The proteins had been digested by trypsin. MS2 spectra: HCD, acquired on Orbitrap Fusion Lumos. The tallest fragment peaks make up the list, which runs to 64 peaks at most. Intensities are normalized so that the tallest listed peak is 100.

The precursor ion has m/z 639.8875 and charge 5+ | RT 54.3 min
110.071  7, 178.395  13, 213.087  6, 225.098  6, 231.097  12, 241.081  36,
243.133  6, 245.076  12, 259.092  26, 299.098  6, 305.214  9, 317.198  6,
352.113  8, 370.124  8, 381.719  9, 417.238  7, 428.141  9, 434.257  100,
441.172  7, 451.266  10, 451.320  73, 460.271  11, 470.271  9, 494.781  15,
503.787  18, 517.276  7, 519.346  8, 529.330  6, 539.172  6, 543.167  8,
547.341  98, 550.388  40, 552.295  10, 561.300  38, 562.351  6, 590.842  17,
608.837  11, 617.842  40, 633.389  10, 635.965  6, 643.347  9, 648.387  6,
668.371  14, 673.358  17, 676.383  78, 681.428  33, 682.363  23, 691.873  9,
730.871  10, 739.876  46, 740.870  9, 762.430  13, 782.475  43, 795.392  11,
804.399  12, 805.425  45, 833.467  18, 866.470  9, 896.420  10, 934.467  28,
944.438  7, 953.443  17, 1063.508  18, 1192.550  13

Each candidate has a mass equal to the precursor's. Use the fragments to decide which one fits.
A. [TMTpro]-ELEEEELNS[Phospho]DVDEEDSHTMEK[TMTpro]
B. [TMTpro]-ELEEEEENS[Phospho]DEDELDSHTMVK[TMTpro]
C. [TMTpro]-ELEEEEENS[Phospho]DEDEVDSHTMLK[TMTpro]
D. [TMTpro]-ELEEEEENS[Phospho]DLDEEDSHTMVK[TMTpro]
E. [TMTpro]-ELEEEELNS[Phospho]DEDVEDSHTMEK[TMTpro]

Which one? B, [TMTpro]-ELEEEEENS[Phospho]DEDELDSHTMVK[TMTpro].

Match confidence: 85%
Also possible: [TMTpro]-ELEEEEENSDEDELDS[Phospho]HTMVK[TMTpro], 10%
Peaks accounted for, assuming the first: imm. H (110.07); SH internal (225.10); EE-CO internal (231.10); EE-H2O internal (241.08); LE internal (243.13); DE internal (245.08); EE internal (259.09); cleaved tag (305.21); b(1)+ (434.26); DSHT internal (441.17); y(5)-H2O++ (451.27); y(1)+ (451.32); y(5)++ (460.27); y(6)-H2O++ (494.78); y(6)++ (503.79); a(2)+ (519.35); b(2)-H2O+ (529.33); b(2)+ (547.34); y(2)+ (550.39); y(7)-H2O++ (552.30); y(7)++ (561.30); y(8)-H2O++ (608.84); y(8)++ (617.84); a(3)+ (648.39); y(9)-H2O++ (673.36); b(3)+ (676.38); y(3)+ (681.43); y(9)++ (682.36); y(10)-H2O++ (730.87); y(10)++ (739.88); y(4)+ (782.48); y(11)-H2O++ (795.39); y(11)++ (804.40); b(4)+ (805.43); y(13)-H3PO4++ (896.42); b(5)+ (934.47); y(14)-H3PO4++ (953.44); b(6)+ (1063.51); b(7)+ (1192.55)